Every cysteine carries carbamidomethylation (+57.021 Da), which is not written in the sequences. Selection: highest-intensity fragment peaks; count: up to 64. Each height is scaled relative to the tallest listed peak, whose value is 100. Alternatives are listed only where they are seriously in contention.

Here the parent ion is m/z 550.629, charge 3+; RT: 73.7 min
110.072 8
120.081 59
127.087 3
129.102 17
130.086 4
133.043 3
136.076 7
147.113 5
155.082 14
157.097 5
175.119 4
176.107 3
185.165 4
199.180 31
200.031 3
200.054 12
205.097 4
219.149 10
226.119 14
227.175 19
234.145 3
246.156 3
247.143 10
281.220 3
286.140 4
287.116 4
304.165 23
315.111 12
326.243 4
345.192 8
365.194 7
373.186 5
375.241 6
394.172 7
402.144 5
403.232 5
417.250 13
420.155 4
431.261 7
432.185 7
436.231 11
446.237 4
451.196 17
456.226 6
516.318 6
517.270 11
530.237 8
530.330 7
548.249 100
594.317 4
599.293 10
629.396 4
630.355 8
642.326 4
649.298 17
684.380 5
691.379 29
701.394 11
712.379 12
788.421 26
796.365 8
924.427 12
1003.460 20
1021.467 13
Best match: IIVFGVPGAFTPGCSK - 0.99
Modifications: only the fixed ones
Calculated mass: 1648.8647 Da
Matched intensity: 67%
Bond coverage: 12 of 15
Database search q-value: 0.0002
Precursor neutral mass: 1648.865 Da
Interpreted peaks: 120.081 [imm(F)]; 127.087 [int(PG-CO)]; 129.102 [y1-H2O]; 130.086 [y1-NH3]; 133.043 [imm(C(cam))]; 147.113 [y1]; 155.082 [int(PG)]; 157.097 [int(GV)]; 199.180 [a2]; 205.097 [int(FG)]; 219.149 [int(VF-CO)]; 226.119 [int(PGA)]; 227.175 [b2]; 234.145 [y2]; 247.143 [int(VF)]; 304.165 [int(VFG)]; 315.111 [int(PGC)]; 326.243 [b3]; 373.186 [int(PGAF)]; 394.172 [y3]; 402.144 [int(PGCS)]; 403.232 [int(VFGV)]; 417.250 [int(IVFG)]; 451.196 [y4]; 530.237 [y5-H2O]; 530.330 [b5]; 548.249 [y5]; 629.396 [b6]; 649.298 [y6]; 796.365 [y7]; 924.427 [y9]; 1003.460 [y10-H2O]; 1021.467 [y10]
Probable second peptide in the scan: NLHAYLFPPYGNIK, 3+, precursor 549.63. Ions: 365.194 [b3]; 431.261 [y4]; 436.231 [b4]; 599.293 [b5]; 691.379 [y6]; 712.379 [b6]

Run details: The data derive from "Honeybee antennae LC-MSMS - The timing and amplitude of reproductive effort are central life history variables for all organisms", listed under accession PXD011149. The sample derives from Apis mellifera. Protein cleavage by trypsin. Tandem mass spectra were obtained on Q Exactive.